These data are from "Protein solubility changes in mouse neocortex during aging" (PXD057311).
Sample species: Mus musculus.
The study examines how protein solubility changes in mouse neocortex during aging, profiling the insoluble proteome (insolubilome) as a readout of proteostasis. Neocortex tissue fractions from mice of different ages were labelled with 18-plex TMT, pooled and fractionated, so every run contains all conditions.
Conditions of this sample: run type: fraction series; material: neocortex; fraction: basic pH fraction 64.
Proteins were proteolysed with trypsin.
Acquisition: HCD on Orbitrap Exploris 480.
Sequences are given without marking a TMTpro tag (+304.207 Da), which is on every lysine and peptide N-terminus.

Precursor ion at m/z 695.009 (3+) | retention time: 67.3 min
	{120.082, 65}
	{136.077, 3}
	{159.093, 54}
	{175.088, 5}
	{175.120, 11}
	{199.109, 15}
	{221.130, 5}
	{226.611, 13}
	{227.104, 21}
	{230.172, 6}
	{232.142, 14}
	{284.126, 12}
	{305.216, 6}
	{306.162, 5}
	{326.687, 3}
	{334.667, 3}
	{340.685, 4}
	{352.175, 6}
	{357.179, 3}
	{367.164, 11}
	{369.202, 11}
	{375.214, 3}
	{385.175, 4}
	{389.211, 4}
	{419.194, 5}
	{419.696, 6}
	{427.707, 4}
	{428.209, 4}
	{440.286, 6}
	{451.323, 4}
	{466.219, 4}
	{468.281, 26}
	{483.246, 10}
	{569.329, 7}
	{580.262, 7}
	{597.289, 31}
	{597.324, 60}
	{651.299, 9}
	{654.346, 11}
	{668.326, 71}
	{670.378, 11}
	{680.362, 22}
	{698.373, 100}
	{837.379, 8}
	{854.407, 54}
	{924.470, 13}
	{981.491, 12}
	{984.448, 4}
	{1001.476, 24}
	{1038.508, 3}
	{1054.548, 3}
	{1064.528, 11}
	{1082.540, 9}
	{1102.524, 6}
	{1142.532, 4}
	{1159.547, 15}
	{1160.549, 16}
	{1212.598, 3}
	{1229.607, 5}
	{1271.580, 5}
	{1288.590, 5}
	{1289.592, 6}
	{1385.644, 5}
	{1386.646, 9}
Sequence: YETPEGTFWANNHGR - 0.99
Mods: only the fixed ones; Chemical formula: C87[13C]7H132N24[15N]2O28; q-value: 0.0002; From protein: Protein phosphatase 1 regulatory subunit 3F (Ppp1r3f, Q9JIG4); Protein positions: 264-278; Species: Mus musculus; Observed mass: 2082.005 Da; Order not fixed by the main ion series: none
Explained peaks:
	{120.082, 65} Imm-F
	{136.077, 3} Imm-Y
	{159.093, 54} Imm-W
	{175.088, 5} ?
	{175.120, 11} y1
	{199.109, 15} int. TP
	{221.130, 5} ?
	{226.611, 13} ?
	{227.104, 21} int. PE
	{230.172, 6} ?
	{232.142, 14} y2
	{284.126, 12} int. PEG
	{305.216, 6} whole tag
	{306.162, 5} ?
	{326.687, 3} ?
	{334.667, 3} y6²⁺
	{340.685, 4} ?
	{352.175, 6} y3-NH3
	{357.179, 3} ?
	{367.164, 11} ?
	{369.202, 11} y3
	{375.214, 3} ?
	{385.175, 4} int. TPEG
	{389.211, 4} ?
	{419.194, 5} y7-NH3²⁺
	{419.696, 6} ?
	{427.707, 4} y7²⁺
	{428.209, 4} y7²⁺ isotope
	{440.286, 6} a1
	{451.323, 4} ?
	{466.219, 4} y4-NH3
	{468.281, 26} b1
	{483.246, 10} y4
	{569.329, 7} a2
	{580.262, 7} y5-NH3
	{597.289, 31} y5
	{597.324, 60} b2
	{651.299, 9} y6-NH3
	{654.346, 11} ?
	{668.326, 71} y6
	{670.378, 11} a3
	{680.362, 22} b3-H2O
	{698.373, 100} b3
	{837.379, 8} y7-NH3
	{854.407, 54} y7
	{924.470, 13} b5
	{981.491, 12} b6
	{984.448, 4} y8-NH3
	{1001.476, 24} y8
	{1038.508, 3} ?
	{1054.548, 3} a7
	{1064.528, 11} b7-H2O
	{1082.540, 9} b7
	{1102.524, 6} y9
	{1142.532, 4} ?
	{1159.547, 15} y10
	{1160.549, 16} y10 isotope
	{1212.598, 3} ?
	{1229.607, 5} b8
	{1271.580, 5} ?
	{1288.590, 5} y11
	{1289.592, 6} y11 isotope
	{1385.644, 5} y12
	{1386.646, 9} ?